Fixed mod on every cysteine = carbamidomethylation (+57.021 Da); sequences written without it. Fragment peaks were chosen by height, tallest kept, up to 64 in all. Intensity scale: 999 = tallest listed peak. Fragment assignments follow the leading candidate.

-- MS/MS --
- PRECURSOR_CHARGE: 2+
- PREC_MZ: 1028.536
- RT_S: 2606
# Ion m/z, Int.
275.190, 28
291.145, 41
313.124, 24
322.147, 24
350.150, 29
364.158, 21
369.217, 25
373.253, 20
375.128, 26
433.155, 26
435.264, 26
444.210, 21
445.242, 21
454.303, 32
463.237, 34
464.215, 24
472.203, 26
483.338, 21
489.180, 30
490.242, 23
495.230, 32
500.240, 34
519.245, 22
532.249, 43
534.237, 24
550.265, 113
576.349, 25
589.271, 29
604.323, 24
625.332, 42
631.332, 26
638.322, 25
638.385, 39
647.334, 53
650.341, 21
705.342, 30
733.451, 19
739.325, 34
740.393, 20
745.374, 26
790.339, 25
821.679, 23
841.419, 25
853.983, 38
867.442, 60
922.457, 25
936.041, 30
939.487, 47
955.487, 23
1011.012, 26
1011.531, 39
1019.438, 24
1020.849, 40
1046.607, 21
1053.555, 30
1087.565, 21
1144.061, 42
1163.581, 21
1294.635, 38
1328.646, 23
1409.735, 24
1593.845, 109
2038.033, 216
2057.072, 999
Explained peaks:
350.150	b_2
373.253	y_3
463.237	b_3
532.249	b_4-H2O
550.265	b_4
625.332	y_5
631.332	b_5-H2O
867.442	y_7
1163.581	y_10-NH3
1294.635	y_11
1593.845	y_14
Ranked matches:
1. WYLSVINEIAQNHDVVR (probable)
Modifications: none; Theoretical neutral mass: 2055.0538 Da; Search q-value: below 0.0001; Protein's organism: Caulobacter vibrioides; Measured neutral mass: 2055.057 Da; Residues the ladder does not order: W1-Y2, V5-I6, N7-A10, Q11-N12, H13-D14, V15-R17

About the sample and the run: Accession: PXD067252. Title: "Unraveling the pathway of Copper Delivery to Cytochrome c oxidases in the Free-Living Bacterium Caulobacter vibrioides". Sampled organism(s): Caulobacter vibrioides NA1000. Conditions of this sample: strain: NA1000; material: whole cells. Digestion protease: trypsin. Mass spectrometer: timsTOF Pro.